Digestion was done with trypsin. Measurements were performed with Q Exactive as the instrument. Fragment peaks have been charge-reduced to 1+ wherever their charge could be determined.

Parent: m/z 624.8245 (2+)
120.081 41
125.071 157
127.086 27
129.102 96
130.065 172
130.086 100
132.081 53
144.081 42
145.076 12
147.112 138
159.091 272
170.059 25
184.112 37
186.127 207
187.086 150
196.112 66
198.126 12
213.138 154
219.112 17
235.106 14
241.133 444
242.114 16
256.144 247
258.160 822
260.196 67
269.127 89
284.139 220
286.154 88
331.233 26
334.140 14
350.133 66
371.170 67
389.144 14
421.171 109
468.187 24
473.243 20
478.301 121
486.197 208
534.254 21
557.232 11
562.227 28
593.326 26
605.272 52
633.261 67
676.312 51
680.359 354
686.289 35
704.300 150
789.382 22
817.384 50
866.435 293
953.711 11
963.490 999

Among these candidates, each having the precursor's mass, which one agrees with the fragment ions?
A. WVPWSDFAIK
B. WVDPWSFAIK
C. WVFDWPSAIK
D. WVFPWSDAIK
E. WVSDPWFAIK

The answer is A, WVPWSDFAIK.

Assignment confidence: 99%
Ion assignments: 963.490 -> y8 | 258.160 -> a2 | 680.359 -> y6 | 866.435 -> y7 | 159.091 -> imm W | 256.144 -> int(PW-CO) | 284.139 -> int(PW) | 486.197 -> int(PWSD) | 704.300 -> int(PWSDFA) | 147.112 -> y1 | 478.301 -> y4 | 421.171 -> int(SDFA) | 130.086 -> y1-NH3 | 129.102 -> y1-H2O | 286.154 -> b2 | 260.196 -> y2 | 371.170 -> int(PWS) | 633.261 -> int(PWSDF) | 350.133 -> int(SDF) | 120.081 -> imm F | 331.233 -> y3 | 593.326 -> y5 | 473.243 -> y8-H2O^2+ | 219.112 -> int(FA) | 389.144 -> int(WSD) | 334.140 -> int(DFA)